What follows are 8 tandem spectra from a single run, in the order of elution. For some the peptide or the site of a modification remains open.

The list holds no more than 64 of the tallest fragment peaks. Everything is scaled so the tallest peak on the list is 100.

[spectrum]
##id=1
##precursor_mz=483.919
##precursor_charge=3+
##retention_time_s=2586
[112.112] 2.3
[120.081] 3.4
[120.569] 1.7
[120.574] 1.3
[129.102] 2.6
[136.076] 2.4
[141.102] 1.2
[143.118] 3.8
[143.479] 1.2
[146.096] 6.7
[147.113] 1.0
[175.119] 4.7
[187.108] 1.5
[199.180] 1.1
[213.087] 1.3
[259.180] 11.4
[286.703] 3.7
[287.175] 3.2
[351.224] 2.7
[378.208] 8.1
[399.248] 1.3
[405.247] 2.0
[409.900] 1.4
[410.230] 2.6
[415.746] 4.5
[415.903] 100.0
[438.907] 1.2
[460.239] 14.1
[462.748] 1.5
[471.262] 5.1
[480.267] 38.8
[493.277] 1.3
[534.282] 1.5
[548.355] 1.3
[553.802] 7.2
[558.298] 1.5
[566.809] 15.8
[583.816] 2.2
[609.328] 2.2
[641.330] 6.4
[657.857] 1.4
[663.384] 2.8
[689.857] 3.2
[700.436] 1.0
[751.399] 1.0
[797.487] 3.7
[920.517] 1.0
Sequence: APDVM[+15.9949]EKDFLLR - fairly confident, 90%
Molecular formula: C64H104N16O20S
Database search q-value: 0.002
From protein: Condensin complex subunit 1 (dpy-28, Q9U2M1)
Cleavage: one end was not made by the enzyme
Residues the ladder does not order: E6-K7, F9-L11
Identified fragments:
ion	m/z
imm(F)	120.081
a2	141.102
y1	175.119
y11 3+	460.239
y8 2+	534.282
y4	548.355
y9 2+	583.816
y10-CH4SO 2+	609.328
y10 2+	641.330
y11-CH4SO 2+	657.857
y5	663.384
y11 2+	689.857
y7	920.517

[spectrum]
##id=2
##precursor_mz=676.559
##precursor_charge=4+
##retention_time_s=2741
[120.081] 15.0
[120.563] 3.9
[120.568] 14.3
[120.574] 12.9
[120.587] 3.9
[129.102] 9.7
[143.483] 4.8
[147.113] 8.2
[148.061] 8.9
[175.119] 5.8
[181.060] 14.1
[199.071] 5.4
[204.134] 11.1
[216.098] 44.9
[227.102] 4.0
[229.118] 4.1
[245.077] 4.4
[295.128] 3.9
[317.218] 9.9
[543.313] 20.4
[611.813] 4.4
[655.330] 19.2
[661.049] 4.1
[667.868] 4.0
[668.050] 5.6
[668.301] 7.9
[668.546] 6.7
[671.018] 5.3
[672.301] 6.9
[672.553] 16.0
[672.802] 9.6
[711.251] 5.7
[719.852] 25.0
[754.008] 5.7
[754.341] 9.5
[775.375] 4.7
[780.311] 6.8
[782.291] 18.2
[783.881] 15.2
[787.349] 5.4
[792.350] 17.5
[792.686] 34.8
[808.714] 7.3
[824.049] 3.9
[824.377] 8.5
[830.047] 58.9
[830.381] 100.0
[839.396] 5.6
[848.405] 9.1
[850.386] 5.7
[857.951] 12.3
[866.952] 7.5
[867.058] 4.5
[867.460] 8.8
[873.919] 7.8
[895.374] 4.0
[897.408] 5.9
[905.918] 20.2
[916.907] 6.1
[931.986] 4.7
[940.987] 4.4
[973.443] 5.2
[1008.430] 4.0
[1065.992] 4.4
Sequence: SQLDENAIDEQESYRNM[+15.9949]VPEIGK + a sodium ion in place of a proton (+21.982 Da) (site open) - fairly confident, 90%
From protein: Condensin complex subunit dpy-26 (dpy-26, G5EGE9)
Identified fragments:
ion	m/z
y1-H2O	129.102
y1	147.113
b2-NH3	199.071
y2	204.134
b2	216.098
y3	317.218
y5	543.313
y10 2+	611.813
y11 2+	655.330
parent-NH3 4+	672.301
parent-NH3 4+ iso1	672.553
parent-NH3 4+ iso2	672.802
y12 2+	719.852
y19 3+	754.008
y19 3+ iso1	754.341
y13-NH3 2+	775.375
y13 2+	783.881
y20 3+	792.350
y20 3+ iso1	792.686
y21 3+	830.047
y21 3+ iso1	830.381
y14-H2O 2+	839.396
y14 2+	848.405
y15 2+	916.907
y16 2+	973.443
b9	1008.430
y18 2+	1065.992

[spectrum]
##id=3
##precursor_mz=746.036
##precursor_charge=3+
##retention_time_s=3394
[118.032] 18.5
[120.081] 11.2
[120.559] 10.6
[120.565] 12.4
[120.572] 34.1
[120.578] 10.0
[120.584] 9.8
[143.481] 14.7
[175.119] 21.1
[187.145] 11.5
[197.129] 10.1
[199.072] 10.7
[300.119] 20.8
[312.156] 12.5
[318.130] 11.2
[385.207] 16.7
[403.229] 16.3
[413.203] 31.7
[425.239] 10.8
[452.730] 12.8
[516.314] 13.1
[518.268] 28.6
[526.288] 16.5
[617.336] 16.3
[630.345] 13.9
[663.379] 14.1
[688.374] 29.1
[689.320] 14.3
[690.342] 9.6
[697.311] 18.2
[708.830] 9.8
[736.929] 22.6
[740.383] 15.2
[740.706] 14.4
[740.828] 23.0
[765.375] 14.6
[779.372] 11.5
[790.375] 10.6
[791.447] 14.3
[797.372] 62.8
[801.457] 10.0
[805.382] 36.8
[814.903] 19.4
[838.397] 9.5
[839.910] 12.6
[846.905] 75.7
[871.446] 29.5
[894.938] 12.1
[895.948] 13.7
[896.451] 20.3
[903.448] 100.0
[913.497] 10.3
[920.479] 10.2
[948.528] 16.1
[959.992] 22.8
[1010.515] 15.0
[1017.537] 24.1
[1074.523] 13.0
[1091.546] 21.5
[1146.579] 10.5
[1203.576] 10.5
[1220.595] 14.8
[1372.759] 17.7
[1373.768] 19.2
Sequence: ESTILVLSHLM[+31.9898]SNDM[+15.9949]IQTR - fairly confident, 85%; or other - doubtful, 15%
Molecular formula: C92H158N26O34S2
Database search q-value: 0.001
From protein: Condensin complex subunit 1 (dpy-28, Q9U2M1)
Residues the ladder does not order: E1-S2, H9-N13, D14-T18
Identified fragments:
ion	m/z
y1	175.119
b2-H2O	199.072
b3-H2O	300.119
b3	318.130
b4-H2O	413.203
b5-H2O	526.288
y11 2+	697.311
y12-CH4SO 2+	708.830
y12 2+	740.828
y13-CH4SO 2+	765.375
y6	779.372
y13 2+	797.372
y14-CH4SO 2+	814.903
y14-NH3 2+	838.397
y14 2+	846.905
y15-CH4SO 2+	871.446
y15-NH3 2+	894.938
y15 2+	903.448
y16 2+	959.992
y17 2+	1010.515

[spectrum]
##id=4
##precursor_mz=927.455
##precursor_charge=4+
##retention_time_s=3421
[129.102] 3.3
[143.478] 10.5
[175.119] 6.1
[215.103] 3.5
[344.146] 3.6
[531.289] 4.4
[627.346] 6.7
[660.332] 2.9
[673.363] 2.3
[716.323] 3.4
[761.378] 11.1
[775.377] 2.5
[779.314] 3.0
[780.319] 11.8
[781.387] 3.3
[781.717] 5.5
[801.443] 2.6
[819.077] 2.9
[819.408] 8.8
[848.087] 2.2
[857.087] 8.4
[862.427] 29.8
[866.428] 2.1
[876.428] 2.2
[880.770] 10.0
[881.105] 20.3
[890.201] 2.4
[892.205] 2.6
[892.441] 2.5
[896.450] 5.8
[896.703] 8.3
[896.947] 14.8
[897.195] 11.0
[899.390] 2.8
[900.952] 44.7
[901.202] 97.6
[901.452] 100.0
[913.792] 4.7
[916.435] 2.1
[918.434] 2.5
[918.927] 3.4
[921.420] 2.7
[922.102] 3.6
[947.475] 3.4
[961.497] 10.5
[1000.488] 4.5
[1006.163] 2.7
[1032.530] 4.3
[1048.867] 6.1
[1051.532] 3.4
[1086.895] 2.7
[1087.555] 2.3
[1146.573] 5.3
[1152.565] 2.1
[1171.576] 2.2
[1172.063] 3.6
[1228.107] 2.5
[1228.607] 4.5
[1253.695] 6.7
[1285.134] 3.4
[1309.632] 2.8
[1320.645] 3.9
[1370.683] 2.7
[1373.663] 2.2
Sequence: VDELK[+42.0106]GTLQTM[+15.9949]MAENIRDNTELNAVTTELQDR - doubtful, 20%; or VDELK[+42.0106]GTLQTMM[+15.9949]AENIRDNTELNAVTTELQDR - doubtful, 20%; or other - tentative, 60%
Same sequence; the site is what is uncertain.
Identified fragments (top candidate):
ion	m/z
y1	175.119
b2	215.103
b3	344.146
y4	531.289
b5	627.346
y5	660.332
y6	761.378
y7	862.427
b23 3+	892.441
y8	961.497
y9	1032.530
y18 2+	1051.532
y10	1146.573
y12-H2O	1370.683
b24 2+	1373.663

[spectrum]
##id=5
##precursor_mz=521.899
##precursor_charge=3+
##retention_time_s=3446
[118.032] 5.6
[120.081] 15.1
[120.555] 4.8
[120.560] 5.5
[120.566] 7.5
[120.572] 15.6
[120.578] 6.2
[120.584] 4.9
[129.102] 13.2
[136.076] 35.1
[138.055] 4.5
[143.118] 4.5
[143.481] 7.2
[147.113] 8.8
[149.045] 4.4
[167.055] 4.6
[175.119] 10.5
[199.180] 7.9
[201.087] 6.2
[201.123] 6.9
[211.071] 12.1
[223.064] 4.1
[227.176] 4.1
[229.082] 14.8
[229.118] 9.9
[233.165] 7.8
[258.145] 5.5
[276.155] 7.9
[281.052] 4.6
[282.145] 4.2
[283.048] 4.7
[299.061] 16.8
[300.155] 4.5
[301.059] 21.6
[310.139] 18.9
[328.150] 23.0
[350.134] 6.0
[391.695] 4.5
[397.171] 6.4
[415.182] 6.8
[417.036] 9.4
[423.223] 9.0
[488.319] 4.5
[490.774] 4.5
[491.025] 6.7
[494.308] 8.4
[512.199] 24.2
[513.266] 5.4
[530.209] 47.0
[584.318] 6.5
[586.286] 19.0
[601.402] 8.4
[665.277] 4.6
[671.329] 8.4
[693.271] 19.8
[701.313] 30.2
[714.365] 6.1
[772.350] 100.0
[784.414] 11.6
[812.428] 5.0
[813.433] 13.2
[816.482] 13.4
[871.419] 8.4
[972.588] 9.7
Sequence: [+26.0157]-DSVSDYVADYFEK - fairly confident, 90%
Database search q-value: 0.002
From protein: Condensin complex subunit 1 (dpy-28, Q9U2M1)
Residues the ladder does not order: D1-S2
Identified fragments:
ion	m/z
imm(F)	120.081
y1-H2O	129.102
imm(Y)	136.076
y1	147.113
a2	201.087
b2-H2O	211.071
b2	229.082
y2-H2O	258.145
y2	276.155
a3	300.155
b3-H2O	310.139
b3	328.150
int(ADY)	350.134
b4-H2O	397.171
b4	415.182
y3	423.223
b5-H2O	512.199
b5	530.209
y4	586.286
a6	665.277
b6	693.271
y5	701.313
y6	772.350
y7	871.419

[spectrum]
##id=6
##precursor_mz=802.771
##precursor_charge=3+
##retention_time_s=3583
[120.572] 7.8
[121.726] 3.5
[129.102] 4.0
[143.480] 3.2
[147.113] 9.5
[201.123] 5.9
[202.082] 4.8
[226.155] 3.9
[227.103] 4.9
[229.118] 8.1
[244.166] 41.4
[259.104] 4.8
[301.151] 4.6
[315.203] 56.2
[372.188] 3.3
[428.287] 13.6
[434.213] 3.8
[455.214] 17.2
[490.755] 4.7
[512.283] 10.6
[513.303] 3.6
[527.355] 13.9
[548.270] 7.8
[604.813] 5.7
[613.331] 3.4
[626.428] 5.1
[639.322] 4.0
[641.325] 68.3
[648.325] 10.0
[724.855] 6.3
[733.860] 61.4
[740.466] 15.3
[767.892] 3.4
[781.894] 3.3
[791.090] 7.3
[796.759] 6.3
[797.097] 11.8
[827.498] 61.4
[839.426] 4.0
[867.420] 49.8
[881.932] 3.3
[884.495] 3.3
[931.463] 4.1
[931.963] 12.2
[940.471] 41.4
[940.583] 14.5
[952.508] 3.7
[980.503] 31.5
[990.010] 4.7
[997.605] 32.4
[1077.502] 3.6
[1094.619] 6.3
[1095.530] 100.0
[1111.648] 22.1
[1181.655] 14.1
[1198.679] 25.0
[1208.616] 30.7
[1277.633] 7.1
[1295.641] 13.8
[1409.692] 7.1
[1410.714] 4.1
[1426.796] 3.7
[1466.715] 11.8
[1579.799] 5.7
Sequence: no confident match

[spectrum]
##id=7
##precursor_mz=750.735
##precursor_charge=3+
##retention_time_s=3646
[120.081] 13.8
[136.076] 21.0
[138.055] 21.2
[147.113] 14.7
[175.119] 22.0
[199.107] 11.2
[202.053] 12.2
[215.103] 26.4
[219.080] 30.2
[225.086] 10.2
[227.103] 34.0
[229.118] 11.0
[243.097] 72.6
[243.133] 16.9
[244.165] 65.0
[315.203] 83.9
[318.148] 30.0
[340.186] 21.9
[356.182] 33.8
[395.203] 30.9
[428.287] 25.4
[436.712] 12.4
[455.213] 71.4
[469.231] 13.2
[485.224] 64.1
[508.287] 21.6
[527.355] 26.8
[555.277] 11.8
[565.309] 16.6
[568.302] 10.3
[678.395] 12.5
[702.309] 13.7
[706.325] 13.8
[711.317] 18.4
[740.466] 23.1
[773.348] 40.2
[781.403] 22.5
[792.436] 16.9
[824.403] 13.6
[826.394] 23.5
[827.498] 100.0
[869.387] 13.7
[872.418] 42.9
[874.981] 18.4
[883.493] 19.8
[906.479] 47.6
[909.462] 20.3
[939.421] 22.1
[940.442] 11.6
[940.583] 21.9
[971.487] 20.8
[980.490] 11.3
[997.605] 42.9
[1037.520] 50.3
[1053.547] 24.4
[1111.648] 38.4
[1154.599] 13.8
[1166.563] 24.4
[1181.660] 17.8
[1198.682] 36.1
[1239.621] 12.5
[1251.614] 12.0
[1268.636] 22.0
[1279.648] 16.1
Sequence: [+42.0106]-AEIEPEIDLSNGLSNVVIAPK - leaning, 75%; or other - doubtful, 25%
Identified fragments:
ion	m/z
y1	147.113
int(EP-CO)	199.107
a2	215.103
b2-H2O	225.086
int(EP)	227.103
int(ID)	229.118
b2	243.097
int(EI)	243.133
y2	244.165
y3	315.203
int(IEP)	340.186
b3	356.182
y4	428.287
int(PEID)	455.213
int(EIEP)	469.231
b4	485.224
y5	527.355
b6	711.317
y7	740.466
b7	824.403
y8	827.498
y17-NH3 2+	874.981
y17 2+	883.493
y9	940.583
y10	997.605
y11	1111.648
y12-NH3	1181.660
y12	1198.682

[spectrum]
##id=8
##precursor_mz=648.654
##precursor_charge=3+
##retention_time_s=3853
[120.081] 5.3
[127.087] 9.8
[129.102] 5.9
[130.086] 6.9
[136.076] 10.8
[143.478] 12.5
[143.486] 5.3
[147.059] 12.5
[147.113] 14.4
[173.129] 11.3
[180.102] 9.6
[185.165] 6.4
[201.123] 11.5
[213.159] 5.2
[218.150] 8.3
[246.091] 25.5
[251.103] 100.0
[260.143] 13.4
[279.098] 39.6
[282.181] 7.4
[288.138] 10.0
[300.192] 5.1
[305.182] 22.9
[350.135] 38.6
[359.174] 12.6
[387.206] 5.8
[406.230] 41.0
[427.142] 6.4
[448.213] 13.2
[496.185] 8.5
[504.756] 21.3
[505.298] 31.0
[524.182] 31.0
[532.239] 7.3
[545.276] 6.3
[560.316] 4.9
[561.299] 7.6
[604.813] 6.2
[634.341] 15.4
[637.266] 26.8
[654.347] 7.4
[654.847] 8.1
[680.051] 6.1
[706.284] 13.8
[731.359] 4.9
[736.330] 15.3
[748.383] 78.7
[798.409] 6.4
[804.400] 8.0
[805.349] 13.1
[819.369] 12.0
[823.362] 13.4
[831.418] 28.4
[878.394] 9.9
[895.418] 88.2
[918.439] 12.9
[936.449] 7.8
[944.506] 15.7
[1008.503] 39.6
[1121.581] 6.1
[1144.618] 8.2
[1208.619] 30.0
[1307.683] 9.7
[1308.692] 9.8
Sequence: no reliable match

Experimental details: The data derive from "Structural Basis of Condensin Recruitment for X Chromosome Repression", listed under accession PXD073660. The biological material was derived from Caenorhabditis elegans. Conditions of this sample: treatment: BS3 cross-linking; dose: 0.5 mM BS3; extract: in-gel trypsin digest of cross-linked bands. The enzyme used for digestion was trypsin. Recorded on Orbitrap Ascend.